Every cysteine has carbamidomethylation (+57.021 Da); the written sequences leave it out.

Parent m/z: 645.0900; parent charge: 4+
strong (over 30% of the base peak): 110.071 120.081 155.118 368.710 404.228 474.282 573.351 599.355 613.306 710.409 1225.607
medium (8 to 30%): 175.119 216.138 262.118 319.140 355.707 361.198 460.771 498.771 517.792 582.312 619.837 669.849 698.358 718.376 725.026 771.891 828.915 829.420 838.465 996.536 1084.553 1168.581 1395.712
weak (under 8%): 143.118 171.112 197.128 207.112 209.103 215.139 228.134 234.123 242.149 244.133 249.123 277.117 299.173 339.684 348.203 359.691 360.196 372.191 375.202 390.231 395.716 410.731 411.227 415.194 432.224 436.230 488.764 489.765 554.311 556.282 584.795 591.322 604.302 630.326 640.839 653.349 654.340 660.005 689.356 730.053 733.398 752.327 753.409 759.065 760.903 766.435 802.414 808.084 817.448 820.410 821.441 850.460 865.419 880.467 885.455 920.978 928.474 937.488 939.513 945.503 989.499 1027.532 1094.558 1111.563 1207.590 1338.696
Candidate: (ac)-LFSPLHALNFGIGGDGTQHVLWR (0.99)
Mods: acetylation on the N-terminus; Precursor mass error: +0.8 ppm; Backbone bonds with an ion: 21 of 22; Neutral mass: 2576.331 Da; Residues whose order the peaks leave open: P4-L5
Peak labels: 110.07 = imm(H); 613.31 = y11++; 474.28 = y3+; 1225.61 = y11+; 710.41 = y5+; 120.08 = imm(F); 573.35 = y4+; 698.36 = y13++; 498.77 = y8++; 361.20 = y2+; 175.12 = y1+; 996.54 = y8+; 838.47 = y6+; 771.89 = y14++; 829.42 = y15++ iso1; 319.14 = internal NFG; 355.71 = y5++; 1168.58 = y10+; 669.85 = y12++; 828.92 = y15++; 262.12 = internal NF; 1395.71 = y13+; 143.12 = internal GI-CO; 885.46 = y16++; 660.01 = y18+++; 730.05 = y20+++; 234.12 = internal NF-CO; 808.08 = y22+++; 604.30 = y11-H2O++; 920.98 = y17++; 584.80 = y10++; 228.13 = internal LN; 411.23 = y6-NH3++; 489.77 = y8-H2O++; 1111.56 = y9+; 375.20 = internal LNF; 395.72 = b7-H2O++; 209.10 = internal HA; 939.51 = y7+; 689.36 = y13-H2O++; 360.20 = b6-H2O++; 821.44 = y6-NH3+; 989.50 = y18++; 372.19 = b3-H2O+; 759.07 = y21+++; 1338.70 = y12+; 432.22 = internal LNFG; 556.28 = y9++; 171.11 = internal GI; 299.17 = internal ALN; 1207.59 = y11-H2O+; 436.23 = internal HALN; 348.20 = internal PLH

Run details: Derived from Homo sapiens. Fragmentation technique: HCD.